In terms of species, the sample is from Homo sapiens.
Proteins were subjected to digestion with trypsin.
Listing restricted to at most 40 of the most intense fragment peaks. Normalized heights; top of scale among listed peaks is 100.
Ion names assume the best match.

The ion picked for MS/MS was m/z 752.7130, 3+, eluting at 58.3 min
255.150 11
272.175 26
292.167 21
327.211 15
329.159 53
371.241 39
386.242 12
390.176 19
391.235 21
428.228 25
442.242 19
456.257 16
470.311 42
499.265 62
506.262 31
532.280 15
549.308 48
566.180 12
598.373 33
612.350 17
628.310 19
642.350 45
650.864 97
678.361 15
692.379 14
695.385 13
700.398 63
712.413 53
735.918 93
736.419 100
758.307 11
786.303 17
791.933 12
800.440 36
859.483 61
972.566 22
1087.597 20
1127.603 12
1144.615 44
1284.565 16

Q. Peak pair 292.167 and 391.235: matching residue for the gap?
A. The distance between the peaks is 99.068, which fits the residue mass of valine (V), 99.068.

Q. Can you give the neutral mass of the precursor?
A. 2255.117 Da, found by subtracting 1.00728 from the m/z and multiplying the difference by 3.

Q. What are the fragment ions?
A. 255.15 is y2-NH3, 272.18 is y2, 292.17 is b2, 329.16 is int RGD, 371.24 is y3, 391.24 is b3, 428.23 is int VRGD, 442.24 is int RGDI, 456.26 is int EAVR, 470.31 is y4, 506.26 is b4, 598.37 is y5, 642.35 is y11-NH3^2+, 650.86 is y11^2+, 695.39 is y6-NH3, 700.40 is y12^2+, 712.41 is y6, 735.92 is y13^2+, 736.42 is y13^2+ 13C, 758.31 is a6, 786.30 is b6, 791.93 is y14-NH3^2+, 800.44 is y14^2+, 859.48 is y7, 972.57 is y8, 1087.60 is y9, 1127.60 is y10-NH3, 1144.62 is y10, 1284.57 is b11

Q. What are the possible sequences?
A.
* YKVDC[Trioxidation]EAVRGDIFNQVVPR	90%